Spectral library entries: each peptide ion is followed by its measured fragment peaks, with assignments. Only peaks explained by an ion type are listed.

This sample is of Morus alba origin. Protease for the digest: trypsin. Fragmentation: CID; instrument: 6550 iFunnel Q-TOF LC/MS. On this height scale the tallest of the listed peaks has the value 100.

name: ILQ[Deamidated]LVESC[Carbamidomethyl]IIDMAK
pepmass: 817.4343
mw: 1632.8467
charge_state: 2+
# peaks
72.08 <11> (Imm-V)
86.09 <100> (Imm-L/I)
104.05 <19> (Imm-M)
147.11 <14> (y1+)
199.18 <25> (a2+)
213.16 <12> (int. LV)
332.16 <13> (y3-NH3+)
356.22 <50> (b3+)
464.22 <20> (y4+)
568.37 <8> (b5+)
697.40 <7> (b6+)
937.45 <23> (y8+)
1066.49 <32> (y9+)
1165.56 <25> (y10+)
1278.65 <11> (y11+)
1407.70 <8> (y12+)
Estimated probability: 98%